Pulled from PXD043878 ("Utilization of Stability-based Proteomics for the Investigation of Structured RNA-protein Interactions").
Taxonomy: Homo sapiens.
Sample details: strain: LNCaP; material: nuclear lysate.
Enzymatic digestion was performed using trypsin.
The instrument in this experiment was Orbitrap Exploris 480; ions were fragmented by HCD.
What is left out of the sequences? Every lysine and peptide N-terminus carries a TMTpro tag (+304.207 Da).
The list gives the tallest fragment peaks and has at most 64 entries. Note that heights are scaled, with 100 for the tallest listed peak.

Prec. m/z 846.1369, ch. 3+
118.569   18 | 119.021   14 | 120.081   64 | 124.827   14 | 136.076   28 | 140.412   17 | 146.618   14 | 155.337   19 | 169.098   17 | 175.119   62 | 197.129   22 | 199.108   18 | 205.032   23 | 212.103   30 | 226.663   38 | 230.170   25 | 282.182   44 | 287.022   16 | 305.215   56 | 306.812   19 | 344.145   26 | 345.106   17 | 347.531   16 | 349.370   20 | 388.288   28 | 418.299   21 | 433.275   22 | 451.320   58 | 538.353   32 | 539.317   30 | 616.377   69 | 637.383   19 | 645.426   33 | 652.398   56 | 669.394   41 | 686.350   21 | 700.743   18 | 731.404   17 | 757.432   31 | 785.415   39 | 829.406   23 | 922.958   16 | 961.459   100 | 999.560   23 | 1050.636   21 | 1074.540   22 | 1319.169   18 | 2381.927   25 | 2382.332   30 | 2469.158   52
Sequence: YAIC(+47.98)SALAASALPALVMSK
Chance of being right: 40%
Not ruled out: none found
Fragment annotation: imm(Y) at 136.076, int. ALP at 282.182, tag ion at 305.215, y1 at 451.320, y2 at 538.353, b2 at 539.317, b3 at 652.398, y3 at 669.394, b6 at 961.459, y17²⁺ at 999.560, b7 at 1074.540